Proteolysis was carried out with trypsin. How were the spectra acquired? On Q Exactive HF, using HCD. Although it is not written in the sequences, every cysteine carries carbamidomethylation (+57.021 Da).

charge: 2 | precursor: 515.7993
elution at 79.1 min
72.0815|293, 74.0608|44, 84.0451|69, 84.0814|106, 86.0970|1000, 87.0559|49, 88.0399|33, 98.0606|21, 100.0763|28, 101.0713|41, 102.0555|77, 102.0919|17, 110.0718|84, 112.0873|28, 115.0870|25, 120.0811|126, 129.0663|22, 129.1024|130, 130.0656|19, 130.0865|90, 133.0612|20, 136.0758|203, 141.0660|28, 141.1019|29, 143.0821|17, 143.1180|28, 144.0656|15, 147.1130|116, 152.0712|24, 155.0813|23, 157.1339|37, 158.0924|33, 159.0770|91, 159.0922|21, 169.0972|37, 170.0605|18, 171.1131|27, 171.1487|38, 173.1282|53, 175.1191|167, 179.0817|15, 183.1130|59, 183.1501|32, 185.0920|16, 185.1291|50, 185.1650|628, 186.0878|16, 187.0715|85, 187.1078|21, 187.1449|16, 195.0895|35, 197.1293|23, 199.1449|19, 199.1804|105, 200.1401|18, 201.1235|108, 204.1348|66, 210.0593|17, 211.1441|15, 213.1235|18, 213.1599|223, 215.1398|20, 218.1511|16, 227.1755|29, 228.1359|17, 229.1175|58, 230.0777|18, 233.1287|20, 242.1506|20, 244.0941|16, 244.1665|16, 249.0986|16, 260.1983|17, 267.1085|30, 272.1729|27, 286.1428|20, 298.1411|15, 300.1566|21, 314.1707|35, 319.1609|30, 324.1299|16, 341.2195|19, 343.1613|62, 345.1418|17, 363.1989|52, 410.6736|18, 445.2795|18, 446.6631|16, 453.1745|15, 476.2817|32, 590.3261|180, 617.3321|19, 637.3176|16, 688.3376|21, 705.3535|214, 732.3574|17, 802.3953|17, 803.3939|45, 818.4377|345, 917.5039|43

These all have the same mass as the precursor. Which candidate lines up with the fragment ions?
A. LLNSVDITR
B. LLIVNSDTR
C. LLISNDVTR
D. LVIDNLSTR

Option D, LVIDNLSTR. Matched b and y ions per candidate: 4 for A, 3 for B, 3 for C and 8 for D.

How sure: firm
Fragment matches:
- 72.0815: immonium V
- 74.0608: immonium T
- 86.0970: immonium L/I
- 87.0559: immonium N
- 88.0399: immonium D
- 112.0873: immonium R-NH3
- 158.0924: y1-NH3
- 173.1282: internal LS-CO
- 175.1191: y1
- 183.1130: internal LS-H2O
- 185.1650: a2
- 200.1401: internal NL-CO
- 201.1235: internal LS
- 213.1599: b2
- 228.1359: internal NL
- 229.1175: internal ID
- 230.0777: internal DN
- 343.1613: internal IDN
- 363.1989: y3
- 476.2817: y4
- 590.3261: y5
- 705.3535: y6
- 818.4377: y7
- 917.5039: y8